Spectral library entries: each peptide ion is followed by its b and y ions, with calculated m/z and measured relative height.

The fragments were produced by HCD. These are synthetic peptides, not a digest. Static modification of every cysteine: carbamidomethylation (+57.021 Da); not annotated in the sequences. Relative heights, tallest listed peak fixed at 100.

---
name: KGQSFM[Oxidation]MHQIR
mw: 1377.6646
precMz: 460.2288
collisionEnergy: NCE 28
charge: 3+
moz: [175.119,277.164,288.203,342.684,348.163,416.202,416.262,489.736,533.252,548.283,553.320,597.281,625.792,684.361,831.396]
i: [15,15,15,5,5,10,35,10,20,10,35,10,100,25,5]
ion: ["y1","y4(2+)","y2","y5(2+)","b6(2+)","y6(2+)","y3","y7(2+)","y8(2+)","b5","y4","y9(2+)","y10(2+)","y5","y6"]

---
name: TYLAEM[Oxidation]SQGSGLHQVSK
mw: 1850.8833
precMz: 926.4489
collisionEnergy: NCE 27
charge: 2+
moz: [147.113,234.145,265.118,333.213,378.202,449.239,461.272,578.282,598.331,637.812,702.333,737.851,768.436,794.393,855.468,875.925,912.490,940.408,1040.548,1127.580,1274.616,1403.658,1474.695,1519.685,1587.780,1618.753]
i: [10,60,100,37,63,24,40,20,44,14,13,61,34,80,14,12,74,8,17,66,45,43,35,10,11,14]
ion: ["y1","y2","b2","y3","b3","b4","y4","b5","y5","y12(2+)","y13(2+)","y14(2+)","y7","y15(2+)","y8","y16(2+)","y9","b8","y10","y11","y12","y13","y14","b14","y15","b15"]

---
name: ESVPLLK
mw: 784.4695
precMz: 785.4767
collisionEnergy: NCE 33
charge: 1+
moz: [147.113,217.082,260.197,316.150,373.281,413.203,470.334,526.287,569.402,639.371,656.434]
i: [5,3,24,4,4,6,100,5,5,2,2]
ion: ["y1","b2","y2","b3","y3","b4","y4","b5","y5","b6","y6"]

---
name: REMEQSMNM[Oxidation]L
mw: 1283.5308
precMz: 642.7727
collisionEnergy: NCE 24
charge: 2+
moz: [132.102,279.137,381.166,393.180,417.191,446.686,503.708,524.221,546.234,577.225,674.293,739.311,761.325,892.365,1006.408,1153.443]
i: [3,21,3,17,8,2,14,5,11,100,30,4,19,45,44,11]
ion: ["y1","y2","b6(2+)","y3","b3","b7(2+)","b8(2+)","y4","b4","b9(2+)","b5","y6","b6","b7","b8","b9"]

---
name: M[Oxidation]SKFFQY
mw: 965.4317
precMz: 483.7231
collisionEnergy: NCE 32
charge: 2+
moz: [182.081,235.075,310.140,329.157,363.170,393.186,410.205,510.238,604.277,657.307,732.372,785.365,819.404]
i: [100,11,5,5,11,5,5,31,2,22,2,7,3]
ion: ["y1","b2","y2","b5(2+)","b3","b6(2+)","y6(2+)","b4","y4","b5","y5","b6","y6"]

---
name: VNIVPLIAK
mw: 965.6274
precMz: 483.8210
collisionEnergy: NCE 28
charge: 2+
moz: [147.113,214.119,218.150,271.189,327.203,331.234,426.271,434.287,541.371,640.439,753.523,867.566]
i: [1,69,4,2,26,5,4,3,100,58,62,24]
ion: ["y1","b2","y2","y5(2+)","b3","y3","b4","y8(2+)","y5","y6","y7","y8"]

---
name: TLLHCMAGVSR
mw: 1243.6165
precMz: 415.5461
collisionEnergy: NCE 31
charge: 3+
moz: [175.119,215.139,262.151,313.160,361.219,418.241,459.208,465.282,489.278,492.244,515.750,572.292,620.318,625.313,756.353,780.349,917.408]
i: [15,16,16,2,7,75,85,8,50,17,26,8,29,9,2,100,5]
ion: ["y1","b2","y2","b5(2+)","y3","y4","y8(2+)","b4","y5","b9(2+)","y9(2+)","y10(2+)","y6","b5","b6","y7","y8"]

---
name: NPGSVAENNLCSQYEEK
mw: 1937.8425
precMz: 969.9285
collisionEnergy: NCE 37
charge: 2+
moz: [147.113,212.103,269.124,276.155,356.156,405.198,455.225,526.262,568.261,655.305,696.320,769.348,783.352,943.383,1056.467,1170.510,1284.552,1413.595,1484.632,1583.701]
i: [31,100,33,48,50,29,9,9,91,14,24,11,81,92,24,30,22,26,36,7]
ion: ["y1","b2","b3","y2","b4","y3","b5","b6","y4","b7","y5","b8","y6","y7","y8","y9","y10","y11","y12","y13"]

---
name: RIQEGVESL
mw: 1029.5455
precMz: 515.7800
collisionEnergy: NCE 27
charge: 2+
moz: [132.102,219.134,264.150,270.192,292.661,342.195,348.177,398.251,406.717,450.233,527.294,584.315,683.383,812.426,899.458]
i: [31,62,1,2,6,4,5,7,4,5,8,26,68,100,32]
ion: ["y1","y2","b4(2+)","b2","b5(2+)","b6(2+)","y3","b3","b7(2+)","b8(2+)","b4","b5","b6","b7","b8"]